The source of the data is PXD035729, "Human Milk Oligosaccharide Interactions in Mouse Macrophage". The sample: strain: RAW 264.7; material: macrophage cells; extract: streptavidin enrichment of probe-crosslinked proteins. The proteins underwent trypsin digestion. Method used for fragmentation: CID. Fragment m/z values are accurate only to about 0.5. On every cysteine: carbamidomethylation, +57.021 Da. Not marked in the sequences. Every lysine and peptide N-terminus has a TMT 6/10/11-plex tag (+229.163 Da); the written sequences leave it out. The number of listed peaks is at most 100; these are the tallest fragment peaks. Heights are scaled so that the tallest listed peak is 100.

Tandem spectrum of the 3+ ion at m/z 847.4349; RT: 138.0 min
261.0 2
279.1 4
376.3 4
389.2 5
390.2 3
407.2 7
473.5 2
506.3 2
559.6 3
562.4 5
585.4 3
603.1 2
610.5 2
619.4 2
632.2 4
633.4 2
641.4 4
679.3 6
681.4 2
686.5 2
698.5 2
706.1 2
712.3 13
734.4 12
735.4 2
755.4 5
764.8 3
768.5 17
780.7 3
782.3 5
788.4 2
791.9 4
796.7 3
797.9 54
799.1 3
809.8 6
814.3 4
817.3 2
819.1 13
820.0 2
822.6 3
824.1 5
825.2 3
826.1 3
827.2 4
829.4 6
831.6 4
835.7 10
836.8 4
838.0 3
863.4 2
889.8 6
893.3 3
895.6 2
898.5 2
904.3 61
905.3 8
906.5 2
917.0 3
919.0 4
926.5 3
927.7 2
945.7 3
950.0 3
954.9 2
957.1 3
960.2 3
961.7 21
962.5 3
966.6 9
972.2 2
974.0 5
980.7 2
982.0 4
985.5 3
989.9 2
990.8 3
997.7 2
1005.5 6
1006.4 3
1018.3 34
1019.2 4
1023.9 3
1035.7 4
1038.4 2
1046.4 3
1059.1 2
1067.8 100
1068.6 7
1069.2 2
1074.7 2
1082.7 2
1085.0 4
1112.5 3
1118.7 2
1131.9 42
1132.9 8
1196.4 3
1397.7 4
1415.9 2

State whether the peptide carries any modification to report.
No.

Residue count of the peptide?
Its length is 20 residues.

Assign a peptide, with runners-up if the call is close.
LQVEHPVTECITGLDLVQEM
Probability: 0.99

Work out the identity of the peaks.
1067.8 = b17 2+, 904.3 = y8 or b14 2+, 1131.9 = b18 2+, 1018.3 = b16 2+, 961.7 = b15 2+, 768.5 = b11 2+, 819.1 = b12 2+, 712.3 = b10 2+, 734.4 = y6, 407.2 = y3, 1005.5 = y9, 279.1 = y2, 1006.4 = y9 M+1, 619.4 = y5, 735.4 = y6 M+1, 506.3 = y4